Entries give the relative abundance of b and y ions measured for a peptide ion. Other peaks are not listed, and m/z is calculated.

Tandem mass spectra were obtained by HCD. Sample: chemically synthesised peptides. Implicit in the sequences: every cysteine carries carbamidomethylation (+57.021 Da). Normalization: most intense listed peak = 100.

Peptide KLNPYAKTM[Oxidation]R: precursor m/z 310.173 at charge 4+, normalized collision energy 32
175.12 79 y1
208.12 4 y5+++
212.10 7 y3++
242.19 16 b2
276.15 14 y4++
311.67 35 y5++
322.15 7 y2
356.23 31 b3
393.20 12 y6++
423.20 100 y3
453.28 8 b4
551.30 27 y4
622.33 16 y5

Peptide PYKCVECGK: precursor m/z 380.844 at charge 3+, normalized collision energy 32
147.11 100 y1
195.11 19 b3++
204.13 37 y2
261.12 19 b2
364.16 66 y3
440.70 22 y7++
493.21 35 y4
549.25 10 b4
592.28 29 y5
752.31 57 y6

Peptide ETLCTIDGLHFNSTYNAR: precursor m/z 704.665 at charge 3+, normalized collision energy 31
175.12 19 y1
231.10 31 b2
246.16 6 y2
344.18 3 b3
360.20 10 y3
523.26 13 y4
555.26 79 y9++
605.26 3 b5
611.80 11 y10++
624.31 12 y5
640.31 63 y11++
644.31 3 b11++
697.83 65 y12++
711.34 25 y6
754.37 59 y13++
804.89 100 y14++
825.38 62 y7
876.90 20 b15++
884.91 80 y15++
941.45 26 y16++
972.45 87 y8
1109.51 57 y9
1279.62 17 y11
1394.64 12 y12

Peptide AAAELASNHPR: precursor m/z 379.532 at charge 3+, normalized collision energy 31
143.08 71 b2
175.12 15 y1
214.12 7 b3
262.14 4 y4++
272.17 58 y2
305.66 15 y5++
341.17 35 y6++
397.72 30 y7++
409.23 18 y3
462.24 10 y8++
497.76 10 y9++
523.27 22 y4
610.31 74 y5
681.34 100 y6
794.43 46 y7
923.47 6 y8

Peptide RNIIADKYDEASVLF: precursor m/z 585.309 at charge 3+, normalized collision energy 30
166.09 100 y1
249.16 29 b4++
279.17 30 y2
384.24 7 b3
497.32 21 b4
545.29 9 b9++
568.36 13 b5
609.81 7 b10++
645.33 11 b11++
683.38 15 b6
688.84 12 b12++
738.38 13 b13++
794.92 2 b14++
811.48 3 b7
974.54 3 b8
1089.57 4 b9

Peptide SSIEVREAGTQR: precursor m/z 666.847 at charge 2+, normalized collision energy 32
175.07 7 b2
175.12 36 y1
288.16 6 b3
303.18 3 y2
404.23 3 y3
409.22 3 y7++
417.20 16 b4
436.73 1 b8++
458.75 100 y8++
461.25 11 y4
515.76 2 b10++
516.27 3 b5
523.27 3 y9++
532.28 27 y5
579.81 5 y10++
623.33 3 y11++
661.33 22 y6
672.37 11 b6
801.41 21 b7
817.43 2 y7
872.45 8 b8
929.47 6 b9
1030.52 9 b10
1158.57 18 b11